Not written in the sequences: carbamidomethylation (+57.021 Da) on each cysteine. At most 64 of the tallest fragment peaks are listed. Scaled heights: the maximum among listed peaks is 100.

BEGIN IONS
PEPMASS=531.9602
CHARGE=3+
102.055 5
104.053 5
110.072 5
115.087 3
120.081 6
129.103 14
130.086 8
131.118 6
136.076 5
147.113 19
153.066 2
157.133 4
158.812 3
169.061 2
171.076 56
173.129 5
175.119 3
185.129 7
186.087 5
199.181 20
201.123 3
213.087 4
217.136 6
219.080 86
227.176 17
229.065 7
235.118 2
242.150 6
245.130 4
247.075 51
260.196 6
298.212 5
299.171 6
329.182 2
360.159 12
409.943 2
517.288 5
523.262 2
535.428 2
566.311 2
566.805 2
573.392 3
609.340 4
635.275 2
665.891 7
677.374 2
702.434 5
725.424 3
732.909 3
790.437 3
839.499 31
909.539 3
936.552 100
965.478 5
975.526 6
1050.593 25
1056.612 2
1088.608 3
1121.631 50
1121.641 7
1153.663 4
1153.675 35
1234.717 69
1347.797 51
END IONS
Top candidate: DMLLANPHELSLLK
Estimated probability: 99%
Alternatives: n/a
Modifications: none; Formula: C71H120N18O21S; Monoisotopic mass: 1592.8596 Da; Precursor error: -0.5 ppm; Species: Homo sapiens; Measured neutral mass: 1592.859 Da; Order not fixed by the main ion series: D1-M2, L10-L12
Peak labels:
102.055 immonium E
104.053 immonium M
110.072 immonium H
129.103 y1-H2O
130.086 y1-NH3
147.113 y1
157.133 int. LA-CO
173.129 int. LS-CO
185.129 int. LA
186.087 int. AN
199.181 int. LL-CO
201.123 int. LS
217.136 int. ML-CO
219.080 a2
227.176 int. LL
229.065 b2-H2O
235.118 int. PH
245.130 int. ML
247.075 b2
260.196 y2
298.212 int. LLA
299.171 int. LAN
360.159 b3
517.288 y9-NH3++
573.392 y5
665.891 y12-NH3++
702.434 y6
839.499 y7
936.552 y8
1050.593 y9
1121.631 y10
1234.717 y11
1347.797 y12

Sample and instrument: Taxon: Homo sapiens. DSP-crosslinked HCT116 lysates; antibody pull-down on protein G magnetic beads, on-column trypsin digestion, C18 StageTips; 50 cm PepMap column, 140 min gradient, Q Exactive Plus, data-dependent top-10 HCD; MaxQuant/Andromeda peak lists. Proteins were proteolysed with trypsin. Spectra were acquired on Q Exactive Plus. These are deconvoluted peaks, so an ion of higher charge, the precursor included, can appear at its 1+ m/z.